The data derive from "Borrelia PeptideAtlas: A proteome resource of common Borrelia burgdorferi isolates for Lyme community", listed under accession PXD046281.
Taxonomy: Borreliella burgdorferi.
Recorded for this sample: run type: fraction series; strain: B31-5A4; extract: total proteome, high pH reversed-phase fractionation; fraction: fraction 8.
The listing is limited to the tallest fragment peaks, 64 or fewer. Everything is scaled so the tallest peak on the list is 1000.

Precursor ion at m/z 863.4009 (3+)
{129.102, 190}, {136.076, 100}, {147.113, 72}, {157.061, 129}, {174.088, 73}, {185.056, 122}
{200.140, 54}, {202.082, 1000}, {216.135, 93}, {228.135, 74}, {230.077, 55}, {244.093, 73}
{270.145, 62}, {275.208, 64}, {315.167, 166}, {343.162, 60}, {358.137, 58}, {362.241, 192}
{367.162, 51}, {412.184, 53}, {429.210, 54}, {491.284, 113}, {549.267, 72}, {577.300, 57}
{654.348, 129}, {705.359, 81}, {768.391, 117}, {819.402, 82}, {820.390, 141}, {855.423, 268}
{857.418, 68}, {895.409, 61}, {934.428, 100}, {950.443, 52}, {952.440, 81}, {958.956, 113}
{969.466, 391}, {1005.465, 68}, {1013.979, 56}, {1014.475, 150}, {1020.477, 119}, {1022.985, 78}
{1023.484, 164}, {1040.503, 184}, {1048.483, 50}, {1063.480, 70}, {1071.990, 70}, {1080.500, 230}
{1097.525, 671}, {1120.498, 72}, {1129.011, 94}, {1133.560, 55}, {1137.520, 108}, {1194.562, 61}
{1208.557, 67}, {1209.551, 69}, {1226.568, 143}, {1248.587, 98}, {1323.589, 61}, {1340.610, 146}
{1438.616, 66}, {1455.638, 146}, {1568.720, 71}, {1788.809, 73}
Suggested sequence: SNLNN[Deamidated]QKGYLDNEGANSNYESKK
Probability: 85%
Close rivals: SNLNNQ[Deamidated]KGYLDNEGANSNYESKK - 10%; SNLN[Deamidated]NQKGYLDNEGANSNYESKK - 5%
Modifications: deamidation on N5; Calculated monoisotopic mass: 2587.1787 Da; Mass error: +0.9 ppm; Explained intensity: 86%; Cleavages seen: 21 of 22; Measured neutral mass: 2587.181 Da
Fragment assignments for the first candidate: 147.113: y_1+ | 275.208: y_2+ | 362.241: y_3+ | 491.284: y_4+ | 654.348: y_5+ | 768.391: y_6+ | 855.423: y_7+ | 969.466: y_8+ | 1040.503: y_9+ | 1097.525: y_10+ | 549.267: y_10++ | 1226.568: y_11+ | 1340.610: y_12+ | 1455.638: y_13+ | 1568.720: y_14+ | 1788.809: y_16+ | 958.956: y_17++ | 1022.985: y_18++ | 1080.500: y_19++ | 1137.520: y_20++ | 202.082: b_2+ | 315.167: b_3+ | 429.210: b_4+ | 857.418: b_8+ | 1020.477: b_9+ | 1133.560: b_10+ | 1248.587: b_11+ | 129.102: y_1-H2O+ | 952.440: y_8-NH3+ | 1023.484: y_9-NH3+ | 1208.557: y_11-H2O+ | 1209.551: y_11-NH3+ | 1323.589: y_12-NH3+ | 1438.616: y_13-NH3+ | 950.443: y_17-NH3++ | 1013.979: y_18-H2O++ | 1014.475: y_18-NH3++ | 1071.990: y_19-NH3++ | 1129.011: y_20-NH3++ | 185.056: b_2-NH3+ | 412.184: b_4-NH3+ | 174.088: a_2+ | 200.140: internal-NL-CO | 216.135: internal-SK | 228.135: internal-NL | 230.077: internal-NN[Deamidated] | 244.093: internal-N[Deamidated]Q | 343.162: internal-LNN[Deamidated] | 358.137: internal-NN[Deamidated]Q | 136.076: imm(Y)